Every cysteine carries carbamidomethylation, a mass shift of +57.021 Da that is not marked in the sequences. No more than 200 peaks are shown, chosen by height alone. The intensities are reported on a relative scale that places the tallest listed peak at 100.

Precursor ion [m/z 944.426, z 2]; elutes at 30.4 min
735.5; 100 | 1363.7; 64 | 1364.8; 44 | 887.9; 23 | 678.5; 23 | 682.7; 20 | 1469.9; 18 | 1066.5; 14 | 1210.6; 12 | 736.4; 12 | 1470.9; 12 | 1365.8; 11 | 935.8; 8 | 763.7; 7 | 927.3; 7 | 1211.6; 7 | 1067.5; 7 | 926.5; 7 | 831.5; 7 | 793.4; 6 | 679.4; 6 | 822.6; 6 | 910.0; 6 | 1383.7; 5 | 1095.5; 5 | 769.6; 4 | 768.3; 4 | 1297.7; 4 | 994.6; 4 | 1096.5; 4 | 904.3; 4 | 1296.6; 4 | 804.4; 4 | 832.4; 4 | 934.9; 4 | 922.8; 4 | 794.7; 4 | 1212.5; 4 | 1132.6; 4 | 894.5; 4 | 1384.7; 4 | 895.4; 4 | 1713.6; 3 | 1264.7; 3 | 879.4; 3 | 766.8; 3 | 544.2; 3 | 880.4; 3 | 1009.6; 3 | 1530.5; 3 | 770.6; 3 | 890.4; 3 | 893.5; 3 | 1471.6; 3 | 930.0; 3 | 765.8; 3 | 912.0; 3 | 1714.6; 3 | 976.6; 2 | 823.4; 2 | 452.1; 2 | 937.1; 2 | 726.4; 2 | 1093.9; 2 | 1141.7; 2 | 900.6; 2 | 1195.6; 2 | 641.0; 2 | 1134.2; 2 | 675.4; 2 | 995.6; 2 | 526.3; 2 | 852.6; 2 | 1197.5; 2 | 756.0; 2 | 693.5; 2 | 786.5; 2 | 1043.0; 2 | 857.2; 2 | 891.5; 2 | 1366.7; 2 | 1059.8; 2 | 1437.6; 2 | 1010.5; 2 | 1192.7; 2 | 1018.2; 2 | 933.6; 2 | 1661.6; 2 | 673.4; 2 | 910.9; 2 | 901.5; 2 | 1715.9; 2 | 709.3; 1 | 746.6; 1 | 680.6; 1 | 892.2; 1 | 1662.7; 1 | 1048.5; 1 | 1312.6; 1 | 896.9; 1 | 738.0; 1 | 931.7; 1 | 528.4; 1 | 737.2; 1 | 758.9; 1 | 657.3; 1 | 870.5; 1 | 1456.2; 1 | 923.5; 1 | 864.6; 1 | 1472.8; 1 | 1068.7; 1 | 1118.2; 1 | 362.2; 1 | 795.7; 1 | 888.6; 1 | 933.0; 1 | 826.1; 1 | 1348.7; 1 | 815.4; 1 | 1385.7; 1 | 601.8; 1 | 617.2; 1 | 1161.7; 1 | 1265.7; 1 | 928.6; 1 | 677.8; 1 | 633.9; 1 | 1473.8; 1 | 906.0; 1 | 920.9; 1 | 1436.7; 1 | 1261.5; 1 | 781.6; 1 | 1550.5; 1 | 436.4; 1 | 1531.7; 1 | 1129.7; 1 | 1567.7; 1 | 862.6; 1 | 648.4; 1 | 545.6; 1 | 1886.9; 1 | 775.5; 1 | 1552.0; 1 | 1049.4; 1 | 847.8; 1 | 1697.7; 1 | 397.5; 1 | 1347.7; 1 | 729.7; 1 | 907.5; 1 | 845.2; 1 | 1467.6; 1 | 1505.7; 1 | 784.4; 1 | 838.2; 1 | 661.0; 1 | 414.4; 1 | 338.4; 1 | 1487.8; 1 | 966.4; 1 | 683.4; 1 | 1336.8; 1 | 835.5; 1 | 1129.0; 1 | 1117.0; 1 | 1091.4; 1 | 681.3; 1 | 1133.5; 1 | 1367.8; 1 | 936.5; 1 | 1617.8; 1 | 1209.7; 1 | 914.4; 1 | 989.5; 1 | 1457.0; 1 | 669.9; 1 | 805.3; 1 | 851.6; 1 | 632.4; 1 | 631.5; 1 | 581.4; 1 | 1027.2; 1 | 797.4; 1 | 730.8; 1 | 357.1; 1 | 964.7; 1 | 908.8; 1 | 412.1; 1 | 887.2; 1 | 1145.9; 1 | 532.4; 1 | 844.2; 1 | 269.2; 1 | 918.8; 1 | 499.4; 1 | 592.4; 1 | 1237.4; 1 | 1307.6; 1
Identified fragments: 452.1 y3 +NYR, 678.5 y5 +PE, 793.4 y6 +D, 894.5 y7 +T, 1009.6 y8 +D, 1066.5 y9 +G, 1195.6 y10 +E, 1296.6 y11 +T, 1383.7 y12 +S, 831.5 y14(2+) +MF, 887.9 y15(2+) +I, 994.6 b9, 1095.5 b10 +T, 1210.6 b11 +D, 1713.6 b15, 804.4 b7-18, 976.6 b9-18, 679.4 y5+i, 805.3 b7-18+i, 995.6 b9+i, 1010.5 y8+i, 1067.5 y9+i, 1096.5 b10+i, 1211.6 b11+i, 1384.7 y12+i, 1714.6 b15+i
Hits:
* IIMFSTEGDTDPENYR	99%
Modifications: none
Theoretical neutral mass: 1886.8356 Da
Share of listed intensity explained: 22%
Backbone bonds with an ion: 12 of 15
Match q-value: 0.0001
Precursor neutral mass: 1886.837 Da
Order not shown by the fragments: M3-F4, P12-E13, N14-Y15

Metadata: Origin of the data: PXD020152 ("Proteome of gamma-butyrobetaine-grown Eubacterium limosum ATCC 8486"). Taxon: Eubacterium limosum. Sample conditions: strain: ATCC 8486; genome: CP019962.1; material: cells; treatment: gamma-butyrobetaine as growth substrate; dose: 50 mM; medium: defined anaerobic low salt medium. Digestion protease: trypsin. Spectrometer: Orbitrap Fusion. Fragment tolerance: 0.5 m/z.